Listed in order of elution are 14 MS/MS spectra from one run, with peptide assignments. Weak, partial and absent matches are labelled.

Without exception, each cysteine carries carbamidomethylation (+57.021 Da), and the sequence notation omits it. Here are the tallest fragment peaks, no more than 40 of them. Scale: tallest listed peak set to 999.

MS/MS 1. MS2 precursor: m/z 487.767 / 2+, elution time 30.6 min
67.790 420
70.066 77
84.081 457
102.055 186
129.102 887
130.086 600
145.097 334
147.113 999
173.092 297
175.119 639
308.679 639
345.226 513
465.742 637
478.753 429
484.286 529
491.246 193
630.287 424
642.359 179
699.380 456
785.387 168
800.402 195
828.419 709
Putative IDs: {"RVLDSAGEK": "probable, 85%"}
Modified residues: none
Monoisotopic mass: 973.5193 Da
Protein: Universal stress protein family (PP_2648, Q88JK1)
Ion assignments:
67.790 420 none
70.066 77 none
84.081 457 immonium K-NH3
102.055 186 immonium E
129.102 887 y1-H2O
130.086 600 y1-NH3
145.097 334 none
147.113 999 y1
173.092 297 none
175.119 639 none
308.679 639 none
345.226 513 none
465.742 637 none
478.753 429 none
484.286 529 b4
491.246 193 y5
630.287 424 none
642.359 179 b6
699.380 456 b7
785.387 168 none
800.402 195 y8-H2O
828.419 709 b8

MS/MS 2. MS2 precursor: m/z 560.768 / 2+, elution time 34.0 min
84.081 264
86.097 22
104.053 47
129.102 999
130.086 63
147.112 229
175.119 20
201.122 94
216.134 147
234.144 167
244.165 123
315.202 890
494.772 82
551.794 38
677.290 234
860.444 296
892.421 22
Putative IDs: not identified

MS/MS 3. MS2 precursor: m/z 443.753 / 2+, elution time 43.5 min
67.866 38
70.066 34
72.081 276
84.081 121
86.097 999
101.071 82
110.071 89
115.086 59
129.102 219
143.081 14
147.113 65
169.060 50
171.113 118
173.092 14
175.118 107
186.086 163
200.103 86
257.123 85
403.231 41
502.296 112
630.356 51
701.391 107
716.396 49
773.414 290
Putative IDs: {"GQALGEALK": "possible, 40%", "IGAQEQLK": "unlikely, 20%"}
Ion assignments under the best match:
67.866 38 none
70.066 34 none
72.081 276 none
84.081 121 immonium K-NH3
86.097 999 immonium L/I
101.071 82 immonium Q
110.071 89 none
115.086 59 none
129.102 219 y1-H2O
143.081 14 none
147.113 65 y1
169.060 50 b2-NH3
171.113 118 internal LG
173.092 14 none
175.118 107 none
186.086 163 b2
200.103 86 internal QA
257.123 85 b3
403.231 41 none
502.296 112 none
630.356 51 none
701.391 107 none
716.396 49 none
773.414 290 none

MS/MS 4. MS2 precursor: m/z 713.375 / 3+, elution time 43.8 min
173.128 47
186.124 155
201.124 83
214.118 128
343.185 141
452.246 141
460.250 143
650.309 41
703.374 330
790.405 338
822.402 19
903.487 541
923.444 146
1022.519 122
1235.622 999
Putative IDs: {"GAPHLWQITSSGIKNEFPR": "possible, 50%"}
Ion assignments:
173.128 47 none
186.124 155 none
201.124 83 none
214.118 128 none
343.185 141 none
452.246 141 b8^2+
460.250 143 none
650.309 41 none
703.374 330 none
790.405 338 b7
822.402 19 none
903.487 541 b8
923.444 146 none
1022.519 122 none
1235.622 999 b12

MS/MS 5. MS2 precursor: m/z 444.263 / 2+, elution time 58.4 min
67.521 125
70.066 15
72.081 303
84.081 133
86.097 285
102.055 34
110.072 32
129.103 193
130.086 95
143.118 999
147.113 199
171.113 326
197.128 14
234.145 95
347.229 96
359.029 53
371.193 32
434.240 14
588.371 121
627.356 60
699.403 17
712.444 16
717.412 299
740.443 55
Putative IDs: {"AVEGAIISK": "possible, 45%", "AVEGALISK": "possible, 45%"}
Ion assignments under the best match:
67.521 125 none
70.066 15 none
72.081 303 immonium V
84.081 133 immonium K-NH3
86.097 285 immonium L/I
102.055 34 immonium E
110.072 32 none
129.103 193 y1-H2O
130.086 95 y1-NH3
143.118 999 a2
147.113 199 y1
171.113 326 b2
197.128 14 none
234.145 95 y2
347.229 96 y3
359.029 53 none
371.193 32 internal EGAI
434.240 14 none
588.371 121 y6
627.356 60 none
699.403 17 y7-H2O
712.444 16 none
717.412 299 y7
740.443 55 none

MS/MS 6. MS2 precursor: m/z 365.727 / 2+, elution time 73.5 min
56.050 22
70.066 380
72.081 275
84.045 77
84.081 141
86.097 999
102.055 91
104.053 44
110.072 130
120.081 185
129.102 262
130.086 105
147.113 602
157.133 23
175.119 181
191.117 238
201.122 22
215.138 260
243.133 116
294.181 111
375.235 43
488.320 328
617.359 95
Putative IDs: unknown

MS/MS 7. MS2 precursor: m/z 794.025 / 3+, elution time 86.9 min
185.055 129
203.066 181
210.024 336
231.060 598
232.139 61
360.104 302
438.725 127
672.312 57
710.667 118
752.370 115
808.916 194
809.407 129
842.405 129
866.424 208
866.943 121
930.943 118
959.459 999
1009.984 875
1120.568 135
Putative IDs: not identified

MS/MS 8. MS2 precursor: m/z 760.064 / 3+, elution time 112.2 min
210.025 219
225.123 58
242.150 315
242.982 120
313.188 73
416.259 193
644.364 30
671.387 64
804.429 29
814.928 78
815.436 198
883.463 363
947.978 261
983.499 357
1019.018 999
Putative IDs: {"LQAAEGTTLTYGVTGNREQLR": "probable, 90%"}
Modified residues: none
Monoisotopic mass: 2277.1713 Da
Protein: DUF2066 domain-containing protein (PP_1666, Q88MA8)
Ion assignments:
210.025 219 none
225.123 58 b2-NH3
242.150 315 b2
242.982 120 none
313.188 73 b3
416.259 193 y3
644.364 30 none
671.387 64 none
804.429 29 y14^2+
814.928 78 none
815.436 198 y6
883.463 363 y16^2+
947.978 261 y17^2+
983.499 357 y18^2+
1019.018 999 y19^2+

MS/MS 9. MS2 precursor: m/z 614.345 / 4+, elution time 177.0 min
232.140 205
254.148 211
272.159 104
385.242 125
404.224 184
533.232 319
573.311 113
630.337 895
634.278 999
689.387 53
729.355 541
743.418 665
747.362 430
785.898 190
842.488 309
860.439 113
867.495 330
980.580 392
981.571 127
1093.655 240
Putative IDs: none found
Some peaks fit a peptide that may have been co-isolated: KLDAQTPLLLITADDGR, charge 3, m/z 614.01; its peaks: y2 232.140, y5 533.232, y6 634.278, y7 747.362, b8 867.495, b9 980.580, b10 1093.655

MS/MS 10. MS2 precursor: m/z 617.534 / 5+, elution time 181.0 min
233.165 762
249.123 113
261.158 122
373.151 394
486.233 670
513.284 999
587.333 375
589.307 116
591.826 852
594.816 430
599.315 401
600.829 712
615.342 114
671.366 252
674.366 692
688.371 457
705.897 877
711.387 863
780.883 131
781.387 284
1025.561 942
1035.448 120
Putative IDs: no peptide assigned

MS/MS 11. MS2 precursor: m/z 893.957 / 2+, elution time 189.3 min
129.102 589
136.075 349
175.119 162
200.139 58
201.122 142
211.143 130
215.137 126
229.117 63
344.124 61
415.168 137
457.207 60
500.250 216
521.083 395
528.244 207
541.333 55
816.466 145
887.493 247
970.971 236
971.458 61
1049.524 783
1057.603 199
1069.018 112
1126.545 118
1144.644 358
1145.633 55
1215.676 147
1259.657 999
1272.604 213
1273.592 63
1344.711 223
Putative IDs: {"LPMDAPLPSYDDALLR": "probable, 90%"}
Modified residues: none
Monoisotopic mass: 1785.8971 Da
Protein: N-acetylmuramate/N-acetylglucosamine kinase (amgK, Q88QT3)
Ion assignments:
129.102 589 none
136.075 349 immonium Y
175.119 162 y1
200.139 58 none
201.122 142 none
211.143 130 b2
215.137 126 none
229.117 63 none
344.124 61 internal PMD
415.168 137 none
457.207 60 b4
500.250 216 a5
521.083 395 none
528.244 207 b5
541.333 55 none
816.466 145 none
887.493 247 none
970.971 236 none
971.458 61 none
1049.524 783 y9
1057.603 199 none
1069.018 112 none
1126.545 118 none
1144.644 358 none
1145.633 55 none
1215.676 147 none
1259.657 999 y11
1272.604 213 none
1273.592 63 none
1344.711 223 none

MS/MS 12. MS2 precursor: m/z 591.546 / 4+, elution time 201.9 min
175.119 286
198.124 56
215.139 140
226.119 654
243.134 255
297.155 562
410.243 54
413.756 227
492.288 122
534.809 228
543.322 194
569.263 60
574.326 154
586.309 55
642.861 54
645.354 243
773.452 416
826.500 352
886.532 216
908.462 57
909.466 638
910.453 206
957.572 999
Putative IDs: not identified

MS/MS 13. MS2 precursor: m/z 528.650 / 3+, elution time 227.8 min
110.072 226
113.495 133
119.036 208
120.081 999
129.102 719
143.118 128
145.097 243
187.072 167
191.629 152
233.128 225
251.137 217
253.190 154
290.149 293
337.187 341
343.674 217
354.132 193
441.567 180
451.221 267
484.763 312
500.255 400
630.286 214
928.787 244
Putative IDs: unknown

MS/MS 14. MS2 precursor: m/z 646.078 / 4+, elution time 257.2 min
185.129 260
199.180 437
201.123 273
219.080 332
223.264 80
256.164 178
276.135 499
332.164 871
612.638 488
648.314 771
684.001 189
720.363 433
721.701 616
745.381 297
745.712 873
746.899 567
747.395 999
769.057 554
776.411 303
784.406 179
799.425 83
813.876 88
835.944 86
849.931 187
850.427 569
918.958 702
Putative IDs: {"AGFAAIDVHMSDILAGRVDFEAFK isolated at M+1": "possible, 50%"}
Ion assignments:
185.129 260 none
199.180 437 none
201.123 273 none
219.080 332 none
223.264 80 none
256.164 178 internal AAI
276.135 499 b3
332.164 871 none
612.638 488 y16^3+
648.314 771 none
684.001 189 y18^3+
720.363 433 none
721.701 616 y19^3+
745.381 297 b8
745.712 873 none
746.899 567 none
747.395 999 none
769.057 554 y21^3+
776.411 303 none
784.406 179 y14^2+
799.425 83 none
813.876 88 none
835.944 86 none
849.931 187 y15^2+
850.427 569 y15^2+ iso1
918.958 702 none

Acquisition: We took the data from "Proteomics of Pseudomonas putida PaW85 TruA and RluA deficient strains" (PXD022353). The origin of the sample is Pseudomonas putida KT2440. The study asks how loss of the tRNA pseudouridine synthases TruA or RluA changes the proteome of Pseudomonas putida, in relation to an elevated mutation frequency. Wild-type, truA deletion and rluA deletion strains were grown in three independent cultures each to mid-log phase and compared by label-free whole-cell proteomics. Protease used: trypsin. Mass spectrometer: LTQ Orbitrap XL.